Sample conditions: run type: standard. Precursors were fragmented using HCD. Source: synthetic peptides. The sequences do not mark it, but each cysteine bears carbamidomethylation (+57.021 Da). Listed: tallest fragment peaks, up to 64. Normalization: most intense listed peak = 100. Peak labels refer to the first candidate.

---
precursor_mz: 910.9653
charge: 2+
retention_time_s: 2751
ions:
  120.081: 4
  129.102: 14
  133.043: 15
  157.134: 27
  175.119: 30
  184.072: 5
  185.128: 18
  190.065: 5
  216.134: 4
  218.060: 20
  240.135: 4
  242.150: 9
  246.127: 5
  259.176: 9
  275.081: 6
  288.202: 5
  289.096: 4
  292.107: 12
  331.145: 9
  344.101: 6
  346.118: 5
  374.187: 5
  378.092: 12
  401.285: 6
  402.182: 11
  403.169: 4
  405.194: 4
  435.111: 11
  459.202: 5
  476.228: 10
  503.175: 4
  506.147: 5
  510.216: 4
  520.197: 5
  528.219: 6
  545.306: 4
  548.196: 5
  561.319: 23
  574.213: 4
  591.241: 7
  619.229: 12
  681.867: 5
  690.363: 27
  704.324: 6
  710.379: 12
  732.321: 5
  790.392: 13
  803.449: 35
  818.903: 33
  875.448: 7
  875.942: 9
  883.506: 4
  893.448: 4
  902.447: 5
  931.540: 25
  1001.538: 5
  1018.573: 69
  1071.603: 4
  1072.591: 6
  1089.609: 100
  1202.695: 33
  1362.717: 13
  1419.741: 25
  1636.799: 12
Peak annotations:
133.043,imm C(cam)
157.134,a2
175.119,y1
185.128,b2
190.065,internal-GC-CO
216.134,internal-SK
218.060,internal-GC
242.150,b3
275.081,internal-GCG
288.202,y2
331.145,internal-LGC
374.187,a4
378.092,internal-CGC
401.285,y3
402.182,b4
435.111,internal-GCGC
459.202,b5
545.306,y9++
561.319,y4
591.241,a6
619.229,b6
681.867,y11++
690.363,y5
704.324,a7
710.379,y12++
732.321,b7
790.392,y13++
803.449,y6
818.903,y14++
875.448,y15++
875.942,y15++ iso1
902.447,p-NH3++
931.540,y7
1001.538,y8-NH3
1018.573,y8
1071.603,y9-H2O
1072.591,y9-NH3
1089.609,y9
1202.695,y10
1362.717,y11
1419.741,y12
1636.799,y14
Candidate: ALGCGCIASKIECLIR
Certainty: 0.99
Modified residues: only the fixed ones
Elemental formula: C75H133N23O23S3
Monoisotopic mass: 1819.9107 Da
Precursor mass error: +2.9 ppm